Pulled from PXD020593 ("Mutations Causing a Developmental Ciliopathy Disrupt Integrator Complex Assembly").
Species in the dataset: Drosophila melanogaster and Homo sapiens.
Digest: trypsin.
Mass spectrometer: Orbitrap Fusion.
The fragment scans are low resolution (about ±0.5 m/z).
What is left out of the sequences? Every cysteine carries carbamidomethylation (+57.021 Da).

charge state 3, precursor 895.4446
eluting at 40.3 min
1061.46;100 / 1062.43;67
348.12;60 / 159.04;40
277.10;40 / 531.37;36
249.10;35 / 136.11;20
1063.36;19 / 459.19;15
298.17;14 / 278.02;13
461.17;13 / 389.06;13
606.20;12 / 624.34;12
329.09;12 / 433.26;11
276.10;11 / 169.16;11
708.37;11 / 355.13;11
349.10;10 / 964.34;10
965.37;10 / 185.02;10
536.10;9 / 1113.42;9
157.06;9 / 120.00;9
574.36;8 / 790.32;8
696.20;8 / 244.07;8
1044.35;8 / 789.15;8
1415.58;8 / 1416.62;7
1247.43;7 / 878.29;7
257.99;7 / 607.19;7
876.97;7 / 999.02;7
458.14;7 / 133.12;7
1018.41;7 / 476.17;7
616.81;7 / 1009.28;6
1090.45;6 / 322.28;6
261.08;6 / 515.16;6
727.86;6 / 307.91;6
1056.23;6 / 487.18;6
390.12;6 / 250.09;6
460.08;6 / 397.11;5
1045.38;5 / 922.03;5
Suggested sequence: LYALIDCLFCPAWPSSALFHFR, 99%
Modified residues: only the fixed ones
Chemical formula: C128H182N30O30S2
Calculated mass: 2683.3080 Da
Mass error: +1.5 ppm
Bond coverage: 11 of 21
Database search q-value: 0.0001
Protein match: LD40415p (Dmel\CG14005, Q9VMM4)
Order not fixed by the main ion series: L1-Y2, D6-C10, P11-A12, A17-L18, H20-R22
Peak labels: 120.00 immonium F, 136.11 immonium Y, 157.06 y1-H2O, 159.04 immonium W, 249.10 a2, 277.10 b2, 348.12 b3, 433.26 a4, 459.19 y3, 460.08 y3 iso1, 461.17 b4, 531.37 y9++, 574.36 b5, 606.20 y4, 624.34 y10++, 708.37 y12++, 790.32 y6, 964.34 y8, 1044.35 y9-NH3, 1045.38 y9-NH3 iso1, 1061.46 y9, 1062.43 y9 iso1, 1113.42 b19++, 1247.43 y10, 1415.58 y12, 1416.62 y12 iso1